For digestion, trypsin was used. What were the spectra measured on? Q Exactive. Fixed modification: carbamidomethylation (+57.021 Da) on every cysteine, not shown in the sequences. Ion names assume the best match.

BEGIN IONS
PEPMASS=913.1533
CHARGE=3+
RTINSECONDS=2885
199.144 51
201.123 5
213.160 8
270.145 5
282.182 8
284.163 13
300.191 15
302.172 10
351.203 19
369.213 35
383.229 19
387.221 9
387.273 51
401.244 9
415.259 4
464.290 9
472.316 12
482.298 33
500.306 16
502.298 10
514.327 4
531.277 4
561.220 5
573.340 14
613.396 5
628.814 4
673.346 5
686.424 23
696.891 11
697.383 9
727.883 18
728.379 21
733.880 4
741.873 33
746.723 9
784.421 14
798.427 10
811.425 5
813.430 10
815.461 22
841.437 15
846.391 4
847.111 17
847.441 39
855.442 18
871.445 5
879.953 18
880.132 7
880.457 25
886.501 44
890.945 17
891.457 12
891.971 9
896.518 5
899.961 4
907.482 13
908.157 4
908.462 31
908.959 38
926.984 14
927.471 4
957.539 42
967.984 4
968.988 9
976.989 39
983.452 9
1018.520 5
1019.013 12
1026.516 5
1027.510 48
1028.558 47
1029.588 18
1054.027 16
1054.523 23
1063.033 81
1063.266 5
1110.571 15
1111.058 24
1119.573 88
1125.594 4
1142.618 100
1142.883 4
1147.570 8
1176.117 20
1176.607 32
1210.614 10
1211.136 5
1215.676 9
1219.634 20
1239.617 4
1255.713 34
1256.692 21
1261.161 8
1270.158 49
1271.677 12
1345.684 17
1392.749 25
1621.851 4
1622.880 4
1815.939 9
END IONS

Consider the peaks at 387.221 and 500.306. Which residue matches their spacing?
Subtraction gives 113.085, which matches the residue mass of leucine or isoleucine (L/I) (113.084).

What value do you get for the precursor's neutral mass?
2736.438 Da = 3 × (m/z − 1.00728).

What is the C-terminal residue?
R, arginine.

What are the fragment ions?
1142.618  y11
1119.573  y21++
1063.033  y20++
387.273  y3
199.144  b2
1270.158  y24++
1027.510  y19++
1028.558  y10
886.501  y8
957.539  y9
847.441  y24+++ isotope
976.989  y18++
908.959  y17++ isotope
369.213  b4-H2O
1255.713  y12
482.298  b5-H2O
741.873  b14++
908.462  y17++
880.457  y16++ isotope
1392.749  y13
1111.058  y21-NH3++
1054.523  y20-NH3++
686.424  y6
815.461  y7
1219.634  y23++
1176.117  y22++
855.442  b16++
879.953  y16++
890.945  b17++
1345.684  b13
847.111  y24+++
1054.027  y20-H2O++
500.306  b5
300.191  b3
1110.571  y21-H2O++
573.340  y5
284.163  int. TSI-H2O
907.482  prec-NH3+++
1019.013  y19-NH3++
472.316  a5
696.891  y13++
302.172  int. TSI
502.298  y4
813.430  y23+++
1210.614  y23-H2O++
798.427  b15++
401.244  int. VTSI
387.221  b4
1815.939  y17
282.182  b3-H2O
213.160  int. LV
1261.161  y24-H2O++
880.132  y25+++
673.346  b13++
201.123  int. VT
1211.136  y23-NH3++
613.396  b6
1026.516  b20++
811.425  y15++
871.445  y16-NH3++
1018.520  y19-H2O++
899.961  y17-NH3++
1125.594  y11-NH3
967.984  y18-H2O++
1621.851  y15
415.259  int. TSII

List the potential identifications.
VVTSIIATHGHNDHINAAAELADLVR
ID confidence: 99%
Other candidates: -